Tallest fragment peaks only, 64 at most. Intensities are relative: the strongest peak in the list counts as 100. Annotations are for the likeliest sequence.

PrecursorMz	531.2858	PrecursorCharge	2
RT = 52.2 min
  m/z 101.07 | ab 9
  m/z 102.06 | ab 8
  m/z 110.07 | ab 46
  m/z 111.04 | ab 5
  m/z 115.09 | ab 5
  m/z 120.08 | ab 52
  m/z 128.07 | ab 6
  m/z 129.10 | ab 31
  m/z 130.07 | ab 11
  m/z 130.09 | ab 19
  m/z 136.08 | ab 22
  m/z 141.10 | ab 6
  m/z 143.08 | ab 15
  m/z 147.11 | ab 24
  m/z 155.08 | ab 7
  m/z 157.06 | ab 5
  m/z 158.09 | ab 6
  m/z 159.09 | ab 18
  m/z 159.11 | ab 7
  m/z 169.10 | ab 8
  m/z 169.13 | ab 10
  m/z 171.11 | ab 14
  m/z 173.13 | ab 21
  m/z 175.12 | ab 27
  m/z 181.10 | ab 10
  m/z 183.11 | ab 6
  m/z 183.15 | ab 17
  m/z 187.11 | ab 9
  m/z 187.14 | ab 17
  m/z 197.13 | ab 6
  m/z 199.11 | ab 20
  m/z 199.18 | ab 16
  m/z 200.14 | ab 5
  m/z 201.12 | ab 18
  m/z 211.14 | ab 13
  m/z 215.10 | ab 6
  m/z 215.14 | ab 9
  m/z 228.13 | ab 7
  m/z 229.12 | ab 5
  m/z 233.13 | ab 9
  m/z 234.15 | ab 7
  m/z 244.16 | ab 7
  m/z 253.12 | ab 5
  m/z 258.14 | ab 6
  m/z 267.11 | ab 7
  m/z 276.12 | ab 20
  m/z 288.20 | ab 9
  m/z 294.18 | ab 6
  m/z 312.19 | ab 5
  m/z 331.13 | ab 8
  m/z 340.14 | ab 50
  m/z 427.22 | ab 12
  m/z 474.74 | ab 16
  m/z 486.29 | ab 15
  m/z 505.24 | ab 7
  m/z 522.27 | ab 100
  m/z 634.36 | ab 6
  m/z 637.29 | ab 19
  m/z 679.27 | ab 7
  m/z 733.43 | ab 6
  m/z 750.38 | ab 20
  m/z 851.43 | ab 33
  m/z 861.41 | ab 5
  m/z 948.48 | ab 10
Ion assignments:
ion	m/z
y1	175.12
y4	522.27
y5	637.29
y6	750.38
y7	851.43
y8	948.48
y8^2	474.74
b2	211.14
b3	312.19
y1-NH3	158.09
y4-NH3	505.24
b3-H2O	294.18
a2	183.15
int. PTID	427.22
Y immonium	136.08
Possible identities: {"LPTIDPYSR": "99%"}
Elemental formula: C48H76N12O15; Monoisotopic mass: 1060.5553 Da; Precursor error: +1.6 ppm; Matched intensity: 33%; Order not shown by the fragments: P6-S8

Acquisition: The specimen is from Drosophila melanogaster. Digestion of the proteins employed trypsin. Instrument: Q Exactive (fragmentation by HCD).